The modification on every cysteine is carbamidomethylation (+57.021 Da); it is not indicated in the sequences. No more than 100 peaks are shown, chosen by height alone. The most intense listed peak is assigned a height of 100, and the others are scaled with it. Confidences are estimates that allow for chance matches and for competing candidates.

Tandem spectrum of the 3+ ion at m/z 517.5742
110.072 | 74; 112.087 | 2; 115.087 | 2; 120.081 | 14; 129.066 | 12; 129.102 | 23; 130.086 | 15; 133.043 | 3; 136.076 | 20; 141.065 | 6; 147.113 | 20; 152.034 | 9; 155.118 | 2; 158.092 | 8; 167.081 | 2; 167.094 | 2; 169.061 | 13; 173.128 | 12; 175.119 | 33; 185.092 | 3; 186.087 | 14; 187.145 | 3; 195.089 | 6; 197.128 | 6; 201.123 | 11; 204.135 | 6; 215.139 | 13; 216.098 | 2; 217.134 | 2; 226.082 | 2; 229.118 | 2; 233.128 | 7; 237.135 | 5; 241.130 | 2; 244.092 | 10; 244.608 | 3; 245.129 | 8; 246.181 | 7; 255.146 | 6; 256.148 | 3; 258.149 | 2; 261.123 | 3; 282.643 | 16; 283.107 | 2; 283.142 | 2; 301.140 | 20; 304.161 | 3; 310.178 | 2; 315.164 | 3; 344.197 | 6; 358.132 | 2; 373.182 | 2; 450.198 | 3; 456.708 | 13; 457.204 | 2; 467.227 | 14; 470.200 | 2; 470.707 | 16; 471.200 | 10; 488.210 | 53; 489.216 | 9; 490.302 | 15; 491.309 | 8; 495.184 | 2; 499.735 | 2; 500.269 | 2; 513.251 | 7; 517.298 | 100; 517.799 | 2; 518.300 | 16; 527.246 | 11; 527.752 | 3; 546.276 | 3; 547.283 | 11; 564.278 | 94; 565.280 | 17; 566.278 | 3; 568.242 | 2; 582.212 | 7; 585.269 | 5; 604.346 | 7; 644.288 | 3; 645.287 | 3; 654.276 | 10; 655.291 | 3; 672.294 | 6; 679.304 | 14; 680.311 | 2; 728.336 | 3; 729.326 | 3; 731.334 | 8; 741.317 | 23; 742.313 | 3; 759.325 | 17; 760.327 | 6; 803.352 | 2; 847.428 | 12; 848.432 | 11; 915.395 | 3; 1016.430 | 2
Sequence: TRDDPSSIDPYER
Reliability: 0.99
Molecular formula: C64H99N19O26
Theoretical neutral mass: 1549.7009 Da
Protein match: beta-N-acetylhexosaminidase (DPMN_001001, A0A9D4MGY9)
Protein's organism: Dreissena polymorpha
Observed mass: 1549.701 Da
Order taken from the database: T1-D3
Peak annotations:
112.087	imm R-NH3
136.076	imm Y
158.092	y1-NH3
175.119	y1
241.130	b2-NH3
244.608	b4²⁺
282.643	y4²⁺
283.142	y4²⁺ M+1
304.161	y2
373.182	b3
450.198	y3-NH3
467.227	y3
470.200	b4-H2O
488.210	b4
489.216	b4 M+1
564.278	y4
565.280	y4 M+1
566.278	y4 M+2
568.242	b5-NH3
585.269	b5
654.276	b6-H2O
672.294	b6
679.304	y5
680.311	y5 M+1
731.334	a7
741.317	b7-H2O
759.325	b7
760.327	b7 M+1

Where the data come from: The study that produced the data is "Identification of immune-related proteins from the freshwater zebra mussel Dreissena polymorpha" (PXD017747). The sample was sourced from Dreissena polymorpha. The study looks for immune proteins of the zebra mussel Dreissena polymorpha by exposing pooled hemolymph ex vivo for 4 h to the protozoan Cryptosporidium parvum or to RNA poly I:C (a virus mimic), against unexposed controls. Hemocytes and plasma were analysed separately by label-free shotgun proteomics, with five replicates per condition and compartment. Protease for the digest: trypsin. The instrument used was Q Exactive HF.